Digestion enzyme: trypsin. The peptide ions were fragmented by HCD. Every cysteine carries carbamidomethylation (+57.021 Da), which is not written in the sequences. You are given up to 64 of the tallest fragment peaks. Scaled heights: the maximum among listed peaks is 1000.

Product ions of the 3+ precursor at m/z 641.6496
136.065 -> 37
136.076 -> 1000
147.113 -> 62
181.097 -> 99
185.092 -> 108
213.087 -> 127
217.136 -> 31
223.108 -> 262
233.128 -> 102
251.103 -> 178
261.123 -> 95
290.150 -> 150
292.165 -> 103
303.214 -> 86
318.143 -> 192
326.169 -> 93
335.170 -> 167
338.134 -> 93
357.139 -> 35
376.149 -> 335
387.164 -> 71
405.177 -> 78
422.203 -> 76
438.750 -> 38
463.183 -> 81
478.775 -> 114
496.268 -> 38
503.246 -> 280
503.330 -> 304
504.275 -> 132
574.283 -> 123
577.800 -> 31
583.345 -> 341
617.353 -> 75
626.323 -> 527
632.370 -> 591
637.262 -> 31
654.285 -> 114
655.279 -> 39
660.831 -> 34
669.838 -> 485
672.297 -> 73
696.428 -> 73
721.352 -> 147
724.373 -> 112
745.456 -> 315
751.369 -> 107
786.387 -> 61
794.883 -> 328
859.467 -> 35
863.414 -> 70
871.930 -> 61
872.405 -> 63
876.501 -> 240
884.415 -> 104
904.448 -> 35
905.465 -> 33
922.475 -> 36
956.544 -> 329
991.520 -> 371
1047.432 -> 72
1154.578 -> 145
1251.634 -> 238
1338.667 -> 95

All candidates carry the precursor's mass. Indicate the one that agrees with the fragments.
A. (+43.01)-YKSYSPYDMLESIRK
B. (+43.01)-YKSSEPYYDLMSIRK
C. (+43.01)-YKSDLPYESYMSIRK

Result: A, (+43.01)-YKSYSPYDMLESIRK.

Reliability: very strong
Fragment matches:
136.076 Imm-Y
147.113 y1
185.092 int SP
223.108 int SY-28
233.128 int PY-28
251.103 int SY
261.123 int PY
303.214 y2
318.143 b2-17
335.170 b2
338.134 int SYS
376.149 int PYD
405.177 b3-17
422.203 b3
438.750 y7(2+)
463.183 int SPYD
496.268 y8(2+)
503.330 y4
577.800 y9(2+)
626.323 y10(2+)
632.370 y5
654.285 b5-18
655.279 b5-17
660.831 y11-18(2+)
669.838 y11(2+)
672.297 b5
745.456 y6
751.369 y12(2+)
794.883 y13(2+)
859.467 y7-17
876.501 y7
991.520 y8
1047.432 b8
1154.578 y9
1251.634 y10
1338.667 y11